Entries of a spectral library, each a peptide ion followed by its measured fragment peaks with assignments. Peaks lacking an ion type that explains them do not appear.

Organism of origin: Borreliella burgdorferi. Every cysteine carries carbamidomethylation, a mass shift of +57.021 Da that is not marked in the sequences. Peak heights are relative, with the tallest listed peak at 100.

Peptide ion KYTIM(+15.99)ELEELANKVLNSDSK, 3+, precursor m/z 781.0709
129.1025 100 y1-H2O
130.0865 16 y1-NH3
136.0759 19 imm. Y
147.1131 31 y1
216.1348 7 y2-H2O
234.1455 37 y2
292.1669 10 b2
390.1724 6 int IM(+15.99)E
436.2058 11 y4
506.3008 6 b4
550.2498 17 y5
663.3348 40 y6
762.4043 34 y7
764.3704 12 b6-H2O
890.4997 15 y8
895.4642 11 b7
960.5087 5 b8-CH4SO
1004.5456 18 y9
1005.5323 15 y9 isotope
1024.5094 10 b8
1075.5795 25 y10
1089.5483 7 b19-NH3²⁺
1153.5520 21 b9
1188.6621 7 y11
1266.6371 5 b10
1317.7109 8 y12
1337.6770 6 b11
1446.7543 8 y13
Reliability: 0.99

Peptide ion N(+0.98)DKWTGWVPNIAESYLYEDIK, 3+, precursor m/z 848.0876
129.1039 100 y1-H2O
130.0879 25 y1-NH3
136.0772 61 imm. Y
147.1145 48 y1
159.0931 37 imm. W
171.0780 11 b3-H2O²⁺
260.1999 43 y2
325.1907 33 int PNI
345.1580 10 int WTG
375.2297 21 y3
408.1466 23 int YED
504.2689 17 y4
521.2342 14 int LYED
525.2697 10 int PNIAE
545.2410 12 b4
667.3369 29 y5
703.3159 9 b6
889.3879 17 b7
943.4867 14 y7
988.4620 20 b8
1030.5220 18 y8
1159.5619 14 y9
1230.6035 19 y10
Reliability: 0.99